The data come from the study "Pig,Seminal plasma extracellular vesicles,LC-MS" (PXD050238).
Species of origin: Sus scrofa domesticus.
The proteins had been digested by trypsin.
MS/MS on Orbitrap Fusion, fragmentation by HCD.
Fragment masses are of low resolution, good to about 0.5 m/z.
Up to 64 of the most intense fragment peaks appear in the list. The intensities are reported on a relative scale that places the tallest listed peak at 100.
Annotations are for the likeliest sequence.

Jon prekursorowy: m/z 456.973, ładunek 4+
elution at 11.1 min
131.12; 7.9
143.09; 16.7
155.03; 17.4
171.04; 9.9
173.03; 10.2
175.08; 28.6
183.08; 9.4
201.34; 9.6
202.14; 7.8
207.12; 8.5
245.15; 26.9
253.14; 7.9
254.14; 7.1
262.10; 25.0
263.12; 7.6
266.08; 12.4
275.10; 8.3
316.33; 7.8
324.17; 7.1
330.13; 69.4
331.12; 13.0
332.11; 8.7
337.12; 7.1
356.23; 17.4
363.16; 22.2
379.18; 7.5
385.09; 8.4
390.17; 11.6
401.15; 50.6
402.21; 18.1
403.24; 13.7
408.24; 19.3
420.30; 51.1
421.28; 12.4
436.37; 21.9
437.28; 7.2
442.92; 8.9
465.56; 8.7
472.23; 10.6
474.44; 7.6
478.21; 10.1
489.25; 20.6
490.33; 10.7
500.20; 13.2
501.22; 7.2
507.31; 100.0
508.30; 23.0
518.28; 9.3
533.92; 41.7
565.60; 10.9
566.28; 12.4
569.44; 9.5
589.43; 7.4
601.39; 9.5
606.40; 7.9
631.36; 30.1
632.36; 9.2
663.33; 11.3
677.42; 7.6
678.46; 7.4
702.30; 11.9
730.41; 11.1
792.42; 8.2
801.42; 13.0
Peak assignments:
  173.03 a2
  175.08 y1
  183.08 b2-18
  262.10 y2
  330.13 b3-18
  363.16 y3
  401.15 b4-18
  402.21 b4-18 M+1
  420.30 y4
  421.28 y4 M+1
  465.56 y9(2+)
  489.25 y5-18
  500.20 b5-18
  507.31 y5
  508.30 y5 M+1
  518.28 b5
  533.92 y10(2+)
  606.40 y6
  631.36 b6
  632.36 b6 M+1
  677.42 y7
  792.42 y8
Likeliest peptide: EAM[Oxidation]AVLQHHDAVSGTSR [99%]
PTMs: oxidation on M3 | Elemental formula: C74H121N25O27S | Intensity explained: 56% | Bonds covered: 12 of 16 | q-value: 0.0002 | Neutral mass: 1823.863 Da | Stretches of unproven order: E1-V5